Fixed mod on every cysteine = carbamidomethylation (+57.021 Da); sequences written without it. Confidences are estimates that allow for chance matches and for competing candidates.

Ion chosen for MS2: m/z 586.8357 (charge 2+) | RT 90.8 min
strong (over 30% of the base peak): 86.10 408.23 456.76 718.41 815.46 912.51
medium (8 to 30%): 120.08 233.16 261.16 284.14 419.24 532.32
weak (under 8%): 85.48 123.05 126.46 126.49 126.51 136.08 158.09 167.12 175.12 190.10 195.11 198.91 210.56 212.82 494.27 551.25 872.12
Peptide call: LFPPWLPFR
Est. probability: 0.99
Could also be: none
PTMs: none
Monoisotopic mass: 1171.6542 Da
Precursor mass error: +2.2 ppm
Explained intensity: 90%
Bonds covered: 6 of 8
Measured neutral mass: 1171.657 Da
Order taken from the database: L1-F2, P7-F8
Peak annotations: 86.10 L/I immonium | 120.08 F immonium | 158.09 y1-NH3 | 167.12 int PP-CO | 175.12 y1 | 195.11 int PP | 233.16 a2 | 261.16 b2 | 284.14 int PW | 408.23 y6++ | 419.24 y3 | 456.76 y7++ | 494.27 int PPWL | 532.32 y4 | 718.41 y5 | 815.46 y6 | 912.51 y7

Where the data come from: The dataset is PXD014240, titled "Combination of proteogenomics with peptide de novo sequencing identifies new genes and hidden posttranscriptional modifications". The specimen is from Sordaria macrospora. Sample conditions: strain: R19027 (wild type); genotype: wild type; genome: PRJNA391581; material: mycelium; time: 7 days; medium: BMM liquid medium; method: trypsin digestion, pH 8. Peptides were generated by digestion with trypsin.